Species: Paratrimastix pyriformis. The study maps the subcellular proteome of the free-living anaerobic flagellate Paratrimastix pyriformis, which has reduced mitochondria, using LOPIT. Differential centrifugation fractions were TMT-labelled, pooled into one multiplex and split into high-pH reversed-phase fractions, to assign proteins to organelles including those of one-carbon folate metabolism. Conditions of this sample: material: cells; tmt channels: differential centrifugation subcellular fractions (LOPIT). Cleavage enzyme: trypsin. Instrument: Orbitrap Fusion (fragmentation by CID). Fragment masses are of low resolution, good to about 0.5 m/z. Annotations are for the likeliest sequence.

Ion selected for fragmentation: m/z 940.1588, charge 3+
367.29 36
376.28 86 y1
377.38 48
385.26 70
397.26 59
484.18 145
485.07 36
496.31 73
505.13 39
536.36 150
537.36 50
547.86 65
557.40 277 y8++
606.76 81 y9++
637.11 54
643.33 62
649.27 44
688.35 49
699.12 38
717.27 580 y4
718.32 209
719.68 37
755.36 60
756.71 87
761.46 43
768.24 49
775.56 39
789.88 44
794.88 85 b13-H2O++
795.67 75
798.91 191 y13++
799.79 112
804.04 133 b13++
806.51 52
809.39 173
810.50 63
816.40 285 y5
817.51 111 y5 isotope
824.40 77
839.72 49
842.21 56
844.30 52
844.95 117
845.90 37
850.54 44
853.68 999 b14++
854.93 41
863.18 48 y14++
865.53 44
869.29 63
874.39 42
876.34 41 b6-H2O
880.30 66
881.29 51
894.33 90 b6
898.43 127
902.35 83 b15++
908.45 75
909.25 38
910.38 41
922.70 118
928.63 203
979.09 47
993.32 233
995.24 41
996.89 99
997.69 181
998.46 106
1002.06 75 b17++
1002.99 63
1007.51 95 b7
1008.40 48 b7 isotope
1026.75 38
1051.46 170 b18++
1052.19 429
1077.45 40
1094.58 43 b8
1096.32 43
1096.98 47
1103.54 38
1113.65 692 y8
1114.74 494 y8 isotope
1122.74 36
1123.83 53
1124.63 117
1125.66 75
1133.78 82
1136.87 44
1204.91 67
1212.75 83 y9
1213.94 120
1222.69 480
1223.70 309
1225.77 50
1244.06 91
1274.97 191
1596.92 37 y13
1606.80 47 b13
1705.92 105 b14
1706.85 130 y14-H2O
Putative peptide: [TMT6plex]-M[Oxidation]PDFSALSQPGTEVPSLVPDEK[TMT6plex]
Assignment confidence: 0.99
Mods: a TMT 6/10/11-plex tag on the N-terminus, oxidation on M1 and a TMT 6/10/11-plex tag on K22
Chemical formula: C119[13C]8H202N26[15N]2O41S
Calculated monoisotopic mass: 2817.4512 Da
Precursor mass error: +1.2 ppm
Explained intensity: 44%
Backbone bonds with an ion: 10 of 21
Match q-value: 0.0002
Source protein: Nascent polypeptide-associated complex subunit alpha (PAPYR_5623, A0ABQ8UHE0)
Position in protein: 132-153
Species: Paratrimastix pyriformis
Observed mass: 2817.455 Da
Order taken from the database: M1-A6, P10-E13, S16-L17, P19-E21